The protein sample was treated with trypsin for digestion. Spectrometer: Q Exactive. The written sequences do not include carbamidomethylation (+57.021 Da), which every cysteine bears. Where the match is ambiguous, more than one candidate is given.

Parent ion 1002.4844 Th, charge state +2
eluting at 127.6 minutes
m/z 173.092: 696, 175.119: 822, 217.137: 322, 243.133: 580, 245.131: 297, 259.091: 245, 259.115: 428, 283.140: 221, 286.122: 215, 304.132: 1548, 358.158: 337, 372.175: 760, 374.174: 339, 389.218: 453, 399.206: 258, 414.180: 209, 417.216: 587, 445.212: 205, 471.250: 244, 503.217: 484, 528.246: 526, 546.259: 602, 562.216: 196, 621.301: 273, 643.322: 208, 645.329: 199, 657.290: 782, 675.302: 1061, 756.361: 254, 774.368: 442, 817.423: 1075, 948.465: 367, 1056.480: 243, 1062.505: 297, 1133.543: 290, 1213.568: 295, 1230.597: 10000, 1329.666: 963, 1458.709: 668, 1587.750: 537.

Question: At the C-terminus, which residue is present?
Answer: Arginine, i.e. R.

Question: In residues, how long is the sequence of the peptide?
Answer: Length: 18 residues.

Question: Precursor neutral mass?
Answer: The calculation (m/z − 1.00728) × 2 returns 2002.954 Da.

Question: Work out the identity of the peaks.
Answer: 173.092: b2; 175.119: y1; 217.137: int(ML-CO); 243.133: int(LE); 245.131: int(ML); 259.091: int(EE); 283.140: int(PAN); 286.122: b3-H2O; 304.132: b3; 358.158: int(EEV); 372.175: int(LEE); 374.174: int(MLE); 389.218: y3; 399.206: b4-H2O; 414.180: int(PANM); 417.216: b4; 445.212: int(AMLE); 503.217: int(MLEE); 528.246: b5-H2O; 546.259: b5; 621.301: y5; 657.290: b6-H2O; 675.302: b6; 756.361: b7-H2O; 774.368: b7; 817.423: y7; 948.465: y8; 1062.505: y9; 1133.543: y10; 1213.568: y11-NH3; 1230.597: y11; 1329.666: y12; 1458.709: y13; 1587.750: y14

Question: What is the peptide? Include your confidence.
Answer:
1) TAMLEEVPANMPVTMVDR - confident

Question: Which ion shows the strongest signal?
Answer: m/z 1230.597 is labelled y11, which refers to the last 11 residues (PANMPVTMVDR), charge 1+.

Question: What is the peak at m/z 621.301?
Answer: Ion y5 is the peak at m/z 621.301: the last 5 residues (TMVDR), charge 1+.

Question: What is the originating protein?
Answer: Uncharacterized protein (LtaPh_2916800, A0A640KLS8, Leishmania tarentolae), residues 81 to 98.

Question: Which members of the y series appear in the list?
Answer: y1, y3, y5, y7, y8, y9, y10, y11, y12, y13 and y14.